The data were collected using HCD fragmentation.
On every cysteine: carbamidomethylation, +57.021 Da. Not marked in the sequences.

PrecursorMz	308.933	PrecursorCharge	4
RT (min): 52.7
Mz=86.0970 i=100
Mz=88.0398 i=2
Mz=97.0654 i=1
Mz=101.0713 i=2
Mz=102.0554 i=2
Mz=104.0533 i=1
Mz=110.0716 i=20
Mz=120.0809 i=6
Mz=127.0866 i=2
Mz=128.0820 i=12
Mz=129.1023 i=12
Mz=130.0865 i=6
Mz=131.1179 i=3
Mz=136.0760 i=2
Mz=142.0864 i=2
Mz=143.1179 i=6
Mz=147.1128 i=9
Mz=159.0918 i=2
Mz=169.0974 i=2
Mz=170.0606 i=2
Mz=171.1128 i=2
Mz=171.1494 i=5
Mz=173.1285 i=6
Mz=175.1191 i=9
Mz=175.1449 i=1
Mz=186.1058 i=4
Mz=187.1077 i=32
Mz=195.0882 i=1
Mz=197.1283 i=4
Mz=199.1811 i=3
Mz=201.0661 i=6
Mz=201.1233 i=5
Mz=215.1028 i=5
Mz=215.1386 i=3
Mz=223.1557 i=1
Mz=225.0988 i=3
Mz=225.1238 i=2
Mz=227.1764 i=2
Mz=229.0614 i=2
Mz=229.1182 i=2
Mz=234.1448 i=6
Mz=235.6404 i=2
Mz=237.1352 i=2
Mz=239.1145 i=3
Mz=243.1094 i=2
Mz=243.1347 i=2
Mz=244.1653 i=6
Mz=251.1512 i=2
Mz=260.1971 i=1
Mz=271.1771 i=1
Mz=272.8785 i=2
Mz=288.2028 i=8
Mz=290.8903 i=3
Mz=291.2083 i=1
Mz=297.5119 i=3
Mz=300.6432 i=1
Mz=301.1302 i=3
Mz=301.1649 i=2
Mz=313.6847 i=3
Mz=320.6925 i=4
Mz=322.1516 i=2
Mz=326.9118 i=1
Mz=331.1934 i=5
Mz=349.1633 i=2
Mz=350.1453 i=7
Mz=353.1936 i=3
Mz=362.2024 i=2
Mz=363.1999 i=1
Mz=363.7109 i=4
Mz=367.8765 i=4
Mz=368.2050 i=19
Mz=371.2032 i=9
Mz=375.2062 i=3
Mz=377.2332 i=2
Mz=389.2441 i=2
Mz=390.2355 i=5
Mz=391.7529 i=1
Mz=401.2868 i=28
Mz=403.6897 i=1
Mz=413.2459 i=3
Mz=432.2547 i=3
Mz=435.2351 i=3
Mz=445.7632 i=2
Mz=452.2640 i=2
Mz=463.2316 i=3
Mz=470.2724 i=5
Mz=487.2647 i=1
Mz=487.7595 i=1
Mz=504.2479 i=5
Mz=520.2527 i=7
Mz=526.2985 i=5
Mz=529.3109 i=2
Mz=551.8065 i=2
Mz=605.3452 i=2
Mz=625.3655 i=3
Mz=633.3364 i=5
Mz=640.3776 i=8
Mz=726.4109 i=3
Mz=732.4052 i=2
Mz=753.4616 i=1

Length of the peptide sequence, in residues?
11 amino acid residues.

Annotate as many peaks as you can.
147.1128	y1 +K
234.1448	y2 +S
371.2032	y3 +H
186.1058	y3++
470.2724	y4 +V
235.6404	y4++
640.3776	y6 +GL
320.6925	y6++
753.4616	y7 +I
377.2332	y7++
445.7632	y8++ +H
297.5119	y8+++
331.1934	y9+++ +T
129.1023	y1-H2O
130.0865	y1-NH3
353.1936	y3-H2O
452.2640	y4-H2O
551.8065	y10-NH3++
225.1238	b2-NH3
463.2316	b4-NH3
633.3364	b6-NH3
86.0970	immonium L/I
101.0713	immonium Q
110.0716	immonium H

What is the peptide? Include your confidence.
- LQTHIGLVHSK	0.99

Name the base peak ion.
At m/z 86.0970: immonium L/I, corresponding to the immonium ion of leucine or isoleucine.

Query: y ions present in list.
y1, y2, y3, y4, y6, y7, y8 and y9.